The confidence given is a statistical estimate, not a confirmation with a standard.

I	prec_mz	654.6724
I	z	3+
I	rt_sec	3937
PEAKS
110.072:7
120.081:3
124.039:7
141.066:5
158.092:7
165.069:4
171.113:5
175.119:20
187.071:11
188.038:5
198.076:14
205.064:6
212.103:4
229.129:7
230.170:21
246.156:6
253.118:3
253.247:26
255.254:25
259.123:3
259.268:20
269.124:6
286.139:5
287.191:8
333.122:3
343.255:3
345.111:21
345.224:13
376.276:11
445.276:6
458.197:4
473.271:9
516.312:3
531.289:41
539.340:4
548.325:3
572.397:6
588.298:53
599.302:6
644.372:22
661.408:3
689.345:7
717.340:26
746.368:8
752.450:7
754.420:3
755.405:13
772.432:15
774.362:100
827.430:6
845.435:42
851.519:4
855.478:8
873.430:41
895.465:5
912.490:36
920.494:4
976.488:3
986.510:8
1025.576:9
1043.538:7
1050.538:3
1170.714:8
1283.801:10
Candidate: [+229.1629]-GWDEGVLGM[+15.9949]QLGEVAR
Est. probability: 0.99
PTMs: a TMT 6/10/11-plex tag on the N-terminus and oxidation on M9 | Bonds covered: 14 of 15 | Protein's organism: Pisum sativum | Precursor neutral mass: 1960.995 Da | Residues the ladder does not order: G12-E13
What each peak is: y1-NH3 (158.092) | int(LG) (171.113) | y1 (175.119) | int(EG) (187.071) | int(GM[+15.9949]) (205.064) | y2-NH3 (229.129) | whole tag (230.170) | y2 (246.156) | int(EGV) (286.139) | b1 (287.191) | int(GM[+15.9949]Q) (333.122) | y3 (345.224) | a2 (445.276) | b2 (473.271) | y5 (531.289) | b3 (588.298) | y6 (644.372) | a4 (689.345) | b4 (717.340) | a5 (746.368) | y7-H2O (754.420) | y7-NH3 (755.405) | y7 (772.432) | b5 (774.362) | a6 (845.435) | b6 (873.430) | y9-CH4SO (912.490) | y9 (976.488) | b7 (986.510) | y10-CH4SO (1025.576) | b8 (1043.538)

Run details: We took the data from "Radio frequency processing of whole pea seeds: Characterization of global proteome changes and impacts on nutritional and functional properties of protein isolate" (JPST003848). Organism of origin: Lathyrus oleraceus subsp. oleraceus. Conditions of this sample: material: seed protein isolate. Digestion protease: trypsin. Spectrometer: Q Exactive.